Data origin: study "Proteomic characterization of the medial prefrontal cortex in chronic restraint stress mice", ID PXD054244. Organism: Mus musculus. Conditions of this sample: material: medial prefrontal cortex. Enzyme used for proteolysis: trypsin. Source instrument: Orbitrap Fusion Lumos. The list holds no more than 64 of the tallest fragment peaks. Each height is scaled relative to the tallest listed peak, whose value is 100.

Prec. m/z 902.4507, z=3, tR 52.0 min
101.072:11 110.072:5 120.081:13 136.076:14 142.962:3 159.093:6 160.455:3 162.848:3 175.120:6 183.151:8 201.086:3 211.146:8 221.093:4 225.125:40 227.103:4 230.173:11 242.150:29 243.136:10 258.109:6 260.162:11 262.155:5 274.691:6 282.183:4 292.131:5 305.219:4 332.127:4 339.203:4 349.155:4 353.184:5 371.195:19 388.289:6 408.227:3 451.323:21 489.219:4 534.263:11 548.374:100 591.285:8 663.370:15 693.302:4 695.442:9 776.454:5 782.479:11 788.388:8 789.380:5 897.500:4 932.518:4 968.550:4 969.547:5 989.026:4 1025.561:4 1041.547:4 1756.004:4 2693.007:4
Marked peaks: 451.323 y1; 548.374 y2; 274.691 y2 2+; 695.442 y3; 782.479 y4; 897.500 y5; 968.550 y6; 243.136 b2; 371.195 b3; 534.263 b4; 591.285 b5; 225.125 b2-H2O; 353.184 b3-H2O; 183.151 internal-PL-CO; 211.146 internal-PL; 221.093 internal-YG; 242.150 internal-LQ; 258.109 internal-GAE; 282.183 internal-PLA; 292.131 internal-QY; 339.203 internal-PLAG; 349.155 internal-QYG; 101.072 immonium Q; 120.081 immonium F; 136.076 immonium Y; 305.219 intact tag; 969.547 y6 M+1
Rank 1: (+42.01)-SLQYGAEETPLAGSYGAADSFPK(+304.21) 0.90
Mods: acetylation on the N-terminus and a TMTpro tag on K23; Formula: C115[13C]7H182N26[15N]2O41; Precursor mass error: +4.1 ppm; Explained intensity: 73%; Backbone bonds with an ion: 10 of 22; Source protein: Ras-related GTP-binding protein C (Rragc, Q99K70); Taxon: Mus musculus; Measured neutral mass: 2704.330 Da